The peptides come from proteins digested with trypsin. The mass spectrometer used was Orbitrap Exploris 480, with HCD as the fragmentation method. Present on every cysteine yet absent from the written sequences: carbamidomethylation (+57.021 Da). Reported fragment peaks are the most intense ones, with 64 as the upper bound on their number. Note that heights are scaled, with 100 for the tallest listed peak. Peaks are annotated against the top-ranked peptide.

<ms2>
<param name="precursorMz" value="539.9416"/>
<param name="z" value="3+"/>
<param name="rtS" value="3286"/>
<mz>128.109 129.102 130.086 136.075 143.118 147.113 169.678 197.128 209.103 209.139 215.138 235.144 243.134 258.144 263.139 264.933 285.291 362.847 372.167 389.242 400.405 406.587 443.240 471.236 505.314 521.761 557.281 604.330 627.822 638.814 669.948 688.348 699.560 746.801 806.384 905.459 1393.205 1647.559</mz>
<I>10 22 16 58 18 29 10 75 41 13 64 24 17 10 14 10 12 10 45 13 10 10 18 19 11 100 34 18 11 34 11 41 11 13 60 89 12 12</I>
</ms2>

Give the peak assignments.
147.113 [y1 +K]; 389.242 [y3 +LE]; 604.330 [y5 +SQ]; 806.384 [y7 +SD]; 905.459 [y8 +V]; 521.761 [y9²⁺ +H]; 557.281 [y10²⁺ +A]; 638.814 [y11²⁺ +Y]; 688.348 [y12²⁺ +V]; 243.134 [b2 +EL]; 129.102 [y1-H2O]; 130.086 [y1-NH3]; 258.144 [y2-H2O]; 215.138 [a2]; 209.103 [int(AH)]; 235.144 [int(VY-CO)]; 263.139 [int(VY)]; 372.167 [int(YAH)]; 471.236 [int(VYAH)]; 136.075 [Y immonium]

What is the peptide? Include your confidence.
ELVYAHVSDSQLEK (0.99)

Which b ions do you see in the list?
b2.

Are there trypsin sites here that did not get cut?
No missed cleavages.